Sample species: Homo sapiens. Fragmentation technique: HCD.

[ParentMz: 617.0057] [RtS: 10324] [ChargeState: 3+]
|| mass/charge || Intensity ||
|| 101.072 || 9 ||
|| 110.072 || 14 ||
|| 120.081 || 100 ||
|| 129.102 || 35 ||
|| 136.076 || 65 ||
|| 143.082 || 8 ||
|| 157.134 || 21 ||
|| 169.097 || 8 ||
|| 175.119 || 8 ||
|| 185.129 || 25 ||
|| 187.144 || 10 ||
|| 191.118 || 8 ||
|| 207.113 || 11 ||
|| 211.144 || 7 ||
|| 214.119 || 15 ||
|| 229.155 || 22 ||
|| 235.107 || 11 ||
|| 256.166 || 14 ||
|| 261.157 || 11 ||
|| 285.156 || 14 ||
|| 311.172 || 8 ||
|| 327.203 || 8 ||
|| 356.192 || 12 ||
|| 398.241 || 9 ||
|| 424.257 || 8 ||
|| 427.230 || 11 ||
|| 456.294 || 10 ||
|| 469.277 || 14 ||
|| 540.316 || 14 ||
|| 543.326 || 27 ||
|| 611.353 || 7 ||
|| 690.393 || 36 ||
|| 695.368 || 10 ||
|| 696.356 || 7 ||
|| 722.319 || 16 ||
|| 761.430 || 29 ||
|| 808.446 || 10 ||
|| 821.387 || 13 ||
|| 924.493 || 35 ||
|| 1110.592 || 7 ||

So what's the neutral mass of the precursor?
1847.995 Da, which is the difference m/z − 1.00728 multiplied by 3.

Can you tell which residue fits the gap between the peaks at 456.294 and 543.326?
Spacing 87.032 -> serine (S), residue mass 87.032.

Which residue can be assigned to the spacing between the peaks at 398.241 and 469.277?
The gap amounts to 71.036; the matching residue is alanine (A) at residue mass 71.037.

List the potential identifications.
LAAAAAAAQSVYAFSARPL
Match confidence: 0.99

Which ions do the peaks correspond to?
| m/z | ion |
|---|---|
| 120.081 | immonium F |
| 136.076 | immonium Y |
| 690.393 | y6 |
| 924.493 | y8 |
| 761.430 | y7 |
| 543.326 | y5 |
| 185.129 | b2 |
| 229.155 | y2 |
| 157.134 | a2 |
| 214.119 | internal AAA |
| 256.166 | b3 |
| 285.156 | internal AAAA |
| 469.277 | b6 |
| 540.316 | b7 |
| 235.107 | internal YA |
| 207.113 | internal YA-CO |
| 456.294 | y4 |
| 398.241 | b5 |
| 101.072 | immonium Q |
| 143.082 | internal AA |
| 327.203 | b4 |
| 211.144 | y2-H2O |
| 611.353 | b8 |
| 1110.592 | y10 |

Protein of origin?
Glutathione peroxidase 1 (GPX1, P07203), residues 6 to 24.

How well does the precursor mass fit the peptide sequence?
We calculate m/z 617.0037, so the error is +3.2 ppm.